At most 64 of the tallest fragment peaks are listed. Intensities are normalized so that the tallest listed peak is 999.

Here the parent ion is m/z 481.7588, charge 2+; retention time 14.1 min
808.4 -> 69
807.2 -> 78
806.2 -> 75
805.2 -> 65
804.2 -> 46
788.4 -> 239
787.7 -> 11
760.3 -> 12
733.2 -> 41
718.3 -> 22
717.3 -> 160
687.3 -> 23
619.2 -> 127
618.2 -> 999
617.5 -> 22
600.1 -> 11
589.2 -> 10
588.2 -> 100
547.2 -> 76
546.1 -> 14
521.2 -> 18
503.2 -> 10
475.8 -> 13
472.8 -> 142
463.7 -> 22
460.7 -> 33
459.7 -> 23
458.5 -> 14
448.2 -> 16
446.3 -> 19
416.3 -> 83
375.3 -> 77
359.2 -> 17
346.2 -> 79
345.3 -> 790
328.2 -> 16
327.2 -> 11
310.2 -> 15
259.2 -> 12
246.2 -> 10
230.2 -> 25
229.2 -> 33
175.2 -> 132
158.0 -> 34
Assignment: (+229.16)-GESDVAR - high, 98%
Modifications: a TMT 6/10/11-plex tag on the N-terminus; Formula: C36[13C]4H68N11[15N]O15; Share of listed intensity explained: 74%; Backbone bonds with an ion: 4 of 6; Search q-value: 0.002; Protein: MMS19 nucleotide excision repair protein homolog (Mms19, Q9D071); Residues: 537-543; Observed mass: 961.503 Da; Order taken from the database: G1-E2, S3-D4
What each peak is:
m/z 158.0: y1-NH3
m/z 175.2: y1
m/z 229.2: y2-NH3
m/z 345.3: y3
m/z 416.3: b2
m/z 472.8: p-H2O++
m/z 547.2: y5
m/z 618.2: b4
m/z 619.2: b4 isotope
m/z 717.3: b5
m/z 718.3: b5 isotope
m/z 788.4: b6

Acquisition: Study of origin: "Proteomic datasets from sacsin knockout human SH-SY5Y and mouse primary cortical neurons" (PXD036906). The biological material was derived from Mus musculus. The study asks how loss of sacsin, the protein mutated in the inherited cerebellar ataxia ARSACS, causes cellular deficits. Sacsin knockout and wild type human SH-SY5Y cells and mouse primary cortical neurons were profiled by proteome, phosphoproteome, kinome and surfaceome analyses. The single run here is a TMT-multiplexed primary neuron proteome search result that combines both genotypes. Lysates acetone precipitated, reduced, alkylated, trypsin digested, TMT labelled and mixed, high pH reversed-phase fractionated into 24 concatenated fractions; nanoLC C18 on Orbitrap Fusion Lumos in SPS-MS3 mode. The sample was digested using trypsin. Frag. method: CID. MS2 resolution: low (0.5 m/z tolerance).